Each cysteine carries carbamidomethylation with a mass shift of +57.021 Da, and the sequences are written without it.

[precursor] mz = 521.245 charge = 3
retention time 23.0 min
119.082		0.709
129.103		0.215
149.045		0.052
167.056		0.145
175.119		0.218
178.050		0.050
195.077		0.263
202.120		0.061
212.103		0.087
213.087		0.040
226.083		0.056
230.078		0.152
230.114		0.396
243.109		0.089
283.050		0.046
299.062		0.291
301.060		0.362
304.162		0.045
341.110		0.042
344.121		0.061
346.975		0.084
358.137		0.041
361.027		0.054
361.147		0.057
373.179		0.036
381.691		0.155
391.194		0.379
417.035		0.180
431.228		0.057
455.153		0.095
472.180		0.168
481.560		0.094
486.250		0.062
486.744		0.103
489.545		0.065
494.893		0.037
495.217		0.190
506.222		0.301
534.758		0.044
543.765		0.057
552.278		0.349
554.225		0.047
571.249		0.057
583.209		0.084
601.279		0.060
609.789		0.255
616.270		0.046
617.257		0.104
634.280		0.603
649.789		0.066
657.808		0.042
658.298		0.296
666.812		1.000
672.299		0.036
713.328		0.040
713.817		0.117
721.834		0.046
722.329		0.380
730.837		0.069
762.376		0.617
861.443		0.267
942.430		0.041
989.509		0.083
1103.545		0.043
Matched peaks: 666.812 y11 2+ | 762.376 y6 | 634.280 y5 | 230.114 b2 | 722.329 y12-NH3 2+ | 391.194 y3 | 552.278 y9 2+ | 506.222 y4 | 658.298 y11-NH3 2+ | 861.443 y7 | 609.789 y10 2+ | 175.119 y1 | 472.180 internal QNDN | 381.691 y6 2+ | 230.078 internal ND | 617.257 y5-NH3 | 486.744 y8-NH3 2+ | 243.109 internal QN | 212.103 b2-H2O | 989.509 y8 | 730.837 y12 2+ | 486.250 y8-H2O 2+ | 344.121 internal NDN | 202.120 a2 | 601.279 y10-NH3 2+ | 431.228 y7 2+ | 543.765 y9-NH3 2+ | 721.834 y12-H2O 2+ | 616.270 y5-H2O | 304.162 y2 | 1103.545 y9 | 657.808 y11-H2O 2+ | 358.137 internal QND | 213.087 b2-NH3
Peptide matches:
  TQNDNQVKQDSER 99%
Modifications: none
Molecular formula: C60H100N22O27
Theoretical neutral mass: 1560.7128 Da
Explained intensity: 65%
Cleavages seen: 12 of 12
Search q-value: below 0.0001
Precursor neutral mass: 1560.713 Da
Residues whose order the peaks leave open: none

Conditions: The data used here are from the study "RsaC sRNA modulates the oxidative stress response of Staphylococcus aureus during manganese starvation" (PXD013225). Sample from Staphylococcus aureus. Experimental condition: material: cytoplasmic proteins; method: label-free nanoLC-MS/MS. The proteins underwent trypsin digestion.